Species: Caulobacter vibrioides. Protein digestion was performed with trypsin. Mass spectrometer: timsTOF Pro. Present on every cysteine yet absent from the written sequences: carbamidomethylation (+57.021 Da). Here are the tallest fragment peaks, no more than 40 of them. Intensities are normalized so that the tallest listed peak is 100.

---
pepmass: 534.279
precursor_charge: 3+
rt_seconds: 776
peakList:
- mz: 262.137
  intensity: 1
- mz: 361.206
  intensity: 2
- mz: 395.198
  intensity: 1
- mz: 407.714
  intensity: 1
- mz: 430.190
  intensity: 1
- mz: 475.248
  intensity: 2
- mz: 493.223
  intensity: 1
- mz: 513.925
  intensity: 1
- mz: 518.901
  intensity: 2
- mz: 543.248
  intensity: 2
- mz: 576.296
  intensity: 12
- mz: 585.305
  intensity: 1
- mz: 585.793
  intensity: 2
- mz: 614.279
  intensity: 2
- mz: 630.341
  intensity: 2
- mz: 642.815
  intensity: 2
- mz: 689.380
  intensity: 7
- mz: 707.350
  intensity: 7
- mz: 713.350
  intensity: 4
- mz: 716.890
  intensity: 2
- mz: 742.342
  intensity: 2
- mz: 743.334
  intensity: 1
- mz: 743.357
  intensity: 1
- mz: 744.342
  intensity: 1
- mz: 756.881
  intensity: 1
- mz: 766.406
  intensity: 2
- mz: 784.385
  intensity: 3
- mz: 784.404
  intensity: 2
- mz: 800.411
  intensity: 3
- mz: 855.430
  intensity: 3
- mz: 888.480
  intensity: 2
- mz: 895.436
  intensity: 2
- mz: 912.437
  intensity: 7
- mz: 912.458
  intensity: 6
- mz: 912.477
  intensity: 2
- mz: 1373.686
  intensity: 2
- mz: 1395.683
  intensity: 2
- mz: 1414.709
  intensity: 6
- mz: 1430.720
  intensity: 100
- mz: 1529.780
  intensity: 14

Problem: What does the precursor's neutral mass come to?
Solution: First m/z − 1.00728, then × 3: 1599.815 Da.

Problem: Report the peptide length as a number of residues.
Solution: The peptide has 15 residues.

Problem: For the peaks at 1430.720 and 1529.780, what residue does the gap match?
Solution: The separation is 99.060, consistent with valine (V) at residue mass 99.068.

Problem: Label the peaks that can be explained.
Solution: y2 = 262.137; y3 = 361.206; internal TNVD = 430.190; y4 = 475.248; y5 = 576.296; y6 = 689.380; y13-NH3(2+) = 707.350; b7 = 713.350; y14-NH3(2+) = 756.881; b8 = 784.404; y7-NH3 = 800.411; y8 = 888.480; b9-NH3 = 895.436; b9 = 912.458; y12 = 1373.686; y13 = 1430.720; y14 = 1529.780

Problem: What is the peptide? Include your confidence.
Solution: AVGDRVDAQITNVDK
Est. probability: 99%

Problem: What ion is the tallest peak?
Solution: The ion y13 accounts for m/z 1430.720: the last 13 residues (GDRVDAQITNVDK), charge 1+.

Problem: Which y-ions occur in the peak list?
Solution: y2, y3, y4, y5, y6, y8, y12, y13 and y14.